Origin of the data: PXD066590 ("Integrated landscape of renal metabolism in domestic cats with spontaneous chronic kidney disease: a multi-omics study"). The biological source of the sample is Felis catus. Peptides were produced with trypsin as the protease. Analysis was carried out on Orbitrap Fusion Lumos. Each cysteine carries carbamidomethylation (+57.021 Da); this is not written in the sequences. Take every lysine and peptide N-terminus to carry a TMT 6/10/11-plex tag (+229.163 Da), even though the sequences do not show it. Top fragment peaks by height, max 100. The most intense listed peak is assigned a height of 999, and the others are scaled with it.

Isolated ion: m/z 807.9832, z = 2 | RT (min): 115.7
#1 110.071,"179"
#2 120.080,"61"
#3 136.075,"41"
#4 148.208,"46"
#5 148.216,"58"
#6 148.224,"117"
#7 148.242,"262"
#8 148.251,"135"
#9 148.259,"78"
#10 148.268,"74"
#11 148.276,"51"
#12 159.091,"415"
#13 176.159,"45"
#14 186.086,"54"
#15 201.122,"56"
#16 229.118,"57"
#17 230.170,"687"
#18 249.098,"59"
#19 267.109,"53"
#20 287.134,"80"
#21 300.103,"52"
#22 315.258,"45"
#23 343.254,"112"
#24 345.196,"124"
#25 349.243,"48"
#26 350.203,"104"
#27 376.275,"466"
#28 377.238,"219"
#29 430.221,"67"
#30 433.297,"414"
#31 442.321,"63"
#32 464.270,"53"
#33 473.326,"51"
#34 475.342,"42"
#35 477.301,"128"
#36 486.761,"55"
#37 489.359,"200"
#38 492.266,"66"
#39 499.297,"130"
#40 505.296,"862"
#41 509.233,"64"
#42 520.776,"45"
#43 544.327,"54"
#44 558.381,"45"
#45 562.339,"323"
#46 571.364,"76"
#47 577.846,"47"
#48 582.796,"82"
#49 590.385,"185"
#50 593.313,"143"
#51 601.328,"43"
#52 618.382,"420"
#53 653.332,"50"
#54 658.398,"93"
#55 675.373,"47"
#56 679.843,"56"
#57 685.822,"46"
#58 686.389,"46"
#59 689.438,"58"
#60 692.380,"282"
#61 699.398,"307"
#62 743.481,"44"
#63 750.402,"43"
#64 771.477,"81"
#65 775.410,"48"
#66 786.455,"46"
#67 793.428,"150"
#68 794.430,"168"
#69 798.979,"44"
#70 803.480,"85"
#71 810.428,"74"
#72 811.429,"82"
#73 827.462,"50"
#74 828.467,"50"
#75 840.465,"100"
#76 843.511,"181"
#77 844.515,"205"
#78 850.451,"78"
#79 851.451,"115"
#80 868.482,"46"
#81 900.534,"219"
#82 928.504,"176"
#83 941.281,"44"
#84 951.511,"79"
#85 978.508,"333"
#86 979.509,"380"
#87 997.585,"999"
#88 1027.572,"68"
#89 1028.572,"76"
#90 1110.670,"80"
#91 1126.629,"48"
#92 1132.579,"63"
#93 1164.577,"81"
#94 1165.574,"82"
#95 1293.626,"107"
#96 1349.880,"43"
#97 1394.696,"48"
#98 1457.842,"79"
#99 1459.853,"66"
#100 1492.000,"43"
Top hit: FQIPPNAELK
P(correct): 0.99
Modifications: only the fixed ones; Molecular formula: C70[13C]8H125N15[15N]2O19; Theoretical neutral mass: 1613.9547 Da; Error: -1.7 ppm; From protein: peptidylprolyl isomerase (FKBP4, A0ABI7Z705); Position in protein: 235-244; Protein's organism: Felis catus
Peak identities: imm F 120.080; intact tag 230.170; a1 349.243; y1 376.275; b1 377.238; a2 477.301; y2 489.359; y7(2+) 499.297; b2 505.296; int PPNAE 509.233; a3 590.385; b3 618.382; y4 689.438; y5-NH3 786.455; prec-H2O(2+) 798.979; y5 803.480; y6 900.534; y8 1110.670